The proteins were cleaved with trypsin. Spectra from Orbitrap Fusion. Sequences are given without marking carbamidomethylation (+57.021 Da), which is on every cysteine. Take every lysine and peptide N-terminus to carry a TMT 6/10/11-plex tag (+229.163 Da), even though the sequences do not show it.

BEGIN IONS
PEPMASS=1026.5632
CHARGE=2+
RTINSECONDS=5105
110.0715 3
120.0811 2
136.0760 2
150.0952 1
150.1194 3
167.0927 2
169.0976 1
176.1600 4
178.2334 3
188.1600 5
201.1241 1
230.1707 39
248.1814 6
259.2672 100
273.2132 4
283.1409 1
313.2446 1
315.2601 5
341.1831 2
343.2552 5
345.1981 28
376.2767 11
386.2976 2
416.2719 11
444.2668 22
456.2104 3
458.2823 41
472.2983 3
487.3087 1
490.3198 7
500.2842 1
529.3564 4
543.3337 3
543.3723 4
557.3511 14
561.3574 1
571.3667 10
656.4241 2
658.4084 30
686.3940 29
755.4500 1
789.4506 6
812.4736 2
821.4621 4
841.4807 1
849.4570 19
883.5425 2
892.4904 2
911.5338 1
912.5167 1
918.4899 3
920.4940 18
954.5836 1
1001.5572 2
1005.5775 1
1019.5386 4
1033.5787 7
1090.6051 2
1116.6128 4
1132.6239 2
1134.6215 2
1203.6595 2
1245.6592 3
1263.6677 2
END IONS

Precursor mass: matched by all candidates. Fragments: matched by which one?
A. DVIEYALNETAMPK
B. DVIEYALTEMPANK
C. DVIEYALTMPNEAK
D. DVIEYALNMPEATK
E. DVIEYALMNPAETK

Option B.

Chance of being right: 0.99
Peak labels: 136.0760 -> immonium Y, 169.0976 -> int PA, 230.1707 -> cleaved tag, 283.1409 -> int PAN, 345.1981 -> b1+, 376.2767 -> y1+, 416.2719 -> a2+, 444.2668 -> b2+, 490.3198 -> y2+, 529.3564 -> a3+, 557.3511 -> b3+, 561.3574 -> y3+, 658.4084 -> y4+, 686.3940 -> b4+, 789.4506 -> y5+, 821.4621 -> a5+, 849.4570 -> b5+, 918.4899 -> y6+, 920.4940 -> b6+, 1005.5775 -> a7+, 1019.5386 -> y7+, 1033.5787 -> b7+, 1116.6128 -> b8-H2O+, 1132.6239 -> y8+, 1134.6215 -> b8+, 1203.6595 -> y9+, 1245.6592 -> b9-H2O+, 1263.6677 -> b9+